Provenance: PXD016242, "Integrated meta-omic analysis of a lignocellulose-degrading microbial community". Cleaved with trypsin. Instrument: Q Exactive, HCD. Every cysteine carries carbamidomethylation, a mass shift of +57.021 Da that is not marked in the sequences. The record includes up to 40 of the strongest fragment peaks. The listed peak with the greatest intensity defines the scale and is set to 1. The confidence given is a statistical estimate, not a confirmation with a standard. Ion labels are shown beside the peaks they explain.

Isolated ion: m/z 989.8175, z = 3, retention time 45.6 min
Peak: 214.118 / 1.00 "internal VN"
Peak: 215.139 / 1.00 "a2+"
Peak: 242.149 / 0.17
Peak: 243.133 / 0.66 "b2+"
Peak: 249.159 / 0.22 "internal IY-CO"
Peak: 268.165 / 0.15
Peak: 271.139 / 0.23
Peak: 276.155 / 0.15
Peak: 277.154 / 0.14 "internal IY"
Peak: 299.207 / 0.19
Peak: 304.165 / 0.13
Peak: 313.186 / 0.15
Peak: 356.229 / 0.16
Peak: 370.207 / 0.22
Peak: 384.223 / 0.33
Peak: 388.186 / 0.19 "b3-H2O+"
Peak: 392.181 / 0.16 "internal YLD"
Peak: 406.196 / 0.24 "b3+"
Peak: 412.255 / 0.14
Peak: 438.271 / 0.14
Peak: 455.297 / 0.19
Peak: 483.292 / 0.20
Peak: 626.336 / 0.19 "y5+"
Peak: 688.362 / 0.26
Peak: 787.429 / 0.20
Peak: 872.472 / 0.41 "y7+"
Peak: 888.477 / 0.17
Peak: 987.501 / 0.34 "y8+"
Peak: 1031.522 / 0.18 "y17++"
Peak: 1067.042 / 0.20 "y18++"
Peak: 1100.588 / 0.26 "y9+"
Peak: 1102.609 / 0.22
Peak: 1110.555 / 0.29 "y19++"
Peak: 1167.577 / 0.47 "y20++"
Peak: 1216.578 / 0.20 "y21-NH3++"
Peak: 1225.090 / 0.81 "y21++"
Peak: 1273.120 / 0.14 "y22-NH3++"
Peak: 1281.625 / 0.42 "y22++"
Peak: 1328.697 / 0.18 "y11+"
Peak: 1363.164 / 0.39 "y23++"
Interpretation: EIYLDNSATTRPYDEVIDFVNHISR
Reliability: 99%
Lower-ranked matches: none
Chemical formula: C131H199N35O44
Theoretical neutral mass: 2966.4410 Da
Intensity explained: 71%
Bond coverage: 12 of 24
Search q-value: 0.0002
Source protein: cysteine desulfurase (Cthe_1064, A3DEB7)
Location: 4-28
Organism: Acetivibrio thermocellus
Stretches of unproven order: E1-I2, T9-D14, E15-V16, F19-V20, N21-R25